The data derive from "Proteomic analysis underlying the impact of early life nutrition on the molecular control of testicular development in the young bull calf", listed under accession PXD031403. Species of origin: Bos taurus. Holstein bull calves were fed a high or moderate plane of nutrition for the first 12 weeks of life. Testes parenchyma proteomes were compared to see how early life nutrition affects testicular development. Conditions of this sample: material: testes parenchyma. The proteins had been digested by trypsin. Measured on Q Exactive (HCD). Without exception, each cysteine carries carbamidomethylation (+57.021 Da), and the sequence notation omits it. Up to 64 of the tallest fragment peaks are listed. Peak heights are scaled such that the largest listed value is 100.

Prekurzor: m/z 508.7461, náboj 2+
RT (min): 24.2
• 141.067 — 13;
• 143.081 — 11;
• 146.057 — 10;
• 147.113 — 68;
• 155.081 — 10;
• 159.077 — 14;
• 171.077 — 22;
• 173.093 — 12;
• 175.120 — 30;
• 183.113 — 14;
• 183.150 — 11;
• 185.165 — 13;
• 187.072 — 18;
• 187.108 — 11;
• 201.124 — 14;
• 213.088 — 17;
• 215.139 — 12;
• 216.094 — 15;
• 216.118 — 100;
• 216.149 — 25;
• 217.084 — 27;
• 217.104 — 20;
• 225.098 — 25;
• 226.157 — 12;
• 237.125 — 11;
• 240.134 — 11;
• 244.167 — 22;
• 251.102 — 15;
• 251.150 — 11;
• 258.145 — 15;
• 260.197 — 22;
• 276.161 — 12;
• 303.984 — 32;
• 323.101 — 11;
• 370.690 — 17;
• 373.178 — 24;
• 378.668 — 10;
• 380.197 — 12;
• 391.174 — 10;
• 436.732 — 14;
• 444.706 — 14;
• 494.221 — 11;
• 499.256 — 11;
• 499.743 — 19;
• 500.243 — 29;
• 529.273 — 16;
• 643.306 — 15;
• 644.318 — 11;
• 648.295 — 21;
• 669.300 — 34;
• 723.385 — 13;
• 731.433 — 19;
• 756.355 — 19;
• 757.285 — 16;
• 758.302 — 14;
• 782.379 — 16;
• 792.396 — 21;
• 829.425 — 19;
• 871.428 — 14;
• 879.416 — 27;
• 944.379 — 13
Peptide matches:
  HSDGSLCIK | 0.95
Modifications: only the fixed ones; Formula: C41H69N13O15S; Calculated monoisotopic mass: 1015.4757 Da; Precursor mass error: +1.9 ppm; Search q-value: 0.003; Species: Bos taurus; Neutral mass: 1015.478 Da; Order not shown by the fragments: D3-C7
Peak assignments: 147.11 y1, 225.10 b2, 260.20 y2, 499.74 parent-H2O^2, 757.29 b7, 792.40 y7, 879.42 y8